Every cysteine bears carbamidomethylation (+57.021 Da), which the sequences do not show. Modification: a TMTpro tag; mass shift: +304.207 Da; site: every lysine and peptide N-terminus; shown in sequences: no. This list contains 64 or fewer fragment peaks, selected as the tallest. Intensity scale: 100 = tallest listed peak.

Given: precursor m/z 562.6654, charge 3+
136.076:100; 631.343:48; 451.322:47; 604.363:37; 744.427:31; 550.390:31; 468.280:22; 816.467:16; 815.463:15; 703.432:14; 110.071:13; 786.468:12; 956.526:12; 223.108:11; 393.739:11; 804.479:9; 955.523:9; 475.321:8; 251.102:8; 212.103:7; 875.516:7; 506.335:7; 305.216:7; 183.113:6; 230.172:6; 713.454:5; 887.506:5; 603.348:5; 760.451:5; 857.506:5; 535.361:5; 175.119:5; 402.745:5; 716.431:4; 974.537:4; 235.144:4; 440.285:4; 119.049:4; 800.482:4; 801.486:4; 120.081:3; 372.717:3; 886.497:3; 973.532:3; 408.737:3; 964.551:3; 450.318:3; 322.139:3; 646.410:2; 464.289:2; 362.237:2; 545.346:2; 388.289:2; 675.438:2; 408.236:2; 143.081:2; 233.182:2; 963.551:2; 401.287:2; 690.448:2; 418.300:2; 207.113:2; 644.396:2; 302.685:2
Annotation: y(1) +K at 451.32, y(2) +V at 550.39, y(3) +Y at 713.45, y(4) +S at 800.48, b(1) +Y at 468.28, b(2) +Y at 631.34, b(3) +I at 744.43, b(4) +A at 815.46, b(5) +A at 886.50, b(6) +S at 973.53, b(6)-H2O at 955.52, a(1) at 440.29, a(2) at 603.35, a(3) at 716.43, internal AA at 143.08, internal SY-CO at 223.11, internal SY at 251.10, internal ASY at 322.14, immonium Y at 136.08, whole tag at 305.22, y(4)+i at 801.49
Peptide matches: {"YYIAASYVK": 0.99}
Mods: only the fixed ones | Molecular formula: C69[13C]14H126N12[15N]4O20 | Monoisotopic mass: 1684.9685 Da | Share of listed intensity explained: 59% | Protein: Gamma-glutamyl hydrolase (GGH, Q92820) | Observed mass: 1684.974 Da

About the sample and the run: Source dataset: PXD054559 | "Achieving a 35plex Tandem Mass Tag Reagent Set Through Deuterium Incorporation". The sample material stems from Homo sapiens. The sample: material: cells. Digestion enzyme: trypsin. MS/MS fragmentation: HCD.